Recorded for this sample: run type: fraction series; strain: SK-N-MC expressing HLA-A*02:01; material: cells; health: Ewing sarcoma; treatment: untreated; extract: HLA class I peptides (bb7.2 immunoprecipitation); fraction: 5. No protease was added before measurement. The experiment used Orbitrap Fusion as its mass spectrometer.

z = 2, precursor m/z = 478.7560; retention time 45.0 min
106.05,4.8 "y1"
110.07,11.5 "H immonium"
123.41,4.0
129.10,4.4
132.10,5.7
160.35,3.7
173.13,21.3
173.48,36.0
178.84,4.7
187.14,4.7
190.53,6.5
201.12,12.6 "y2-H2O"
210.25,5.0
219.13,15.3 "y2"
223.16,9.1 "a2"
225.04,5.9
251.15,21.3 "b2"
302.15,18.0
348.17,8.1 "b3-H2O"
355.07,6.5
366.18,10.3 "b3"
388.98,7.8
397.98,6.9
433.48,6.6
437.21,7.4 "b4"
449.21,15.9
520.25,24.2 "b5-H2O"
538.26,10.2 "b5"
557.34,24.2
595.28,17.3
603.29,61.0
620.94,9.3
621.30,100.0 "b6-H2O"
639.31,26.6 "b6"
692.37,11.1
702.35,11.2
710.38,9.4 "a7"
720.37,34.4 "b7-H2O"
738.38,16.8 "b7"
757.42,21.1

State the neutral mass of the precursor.
955.497 Da, i.e. (m/z − 1.00728) × 2.

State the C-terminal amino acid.
Serine (S)

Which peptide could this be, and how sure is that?
1. HLDATTVLS	99%

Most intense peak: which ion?
m/z 621.30 is assigned as b6-H2O, that is, the first 6 residues (HLDATT), charge 1+ after loss of water.

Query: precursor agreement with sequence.
The m/z calculates to 478.7560, so the error is 0.0 ppm.

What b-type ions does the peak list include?
b2, b3, b4, b5, b6 and b7.

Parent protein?
ATP synthase F(1) complex subunit beta, mitochondrial (ATP5F1B, P06576), residues 378 to 386.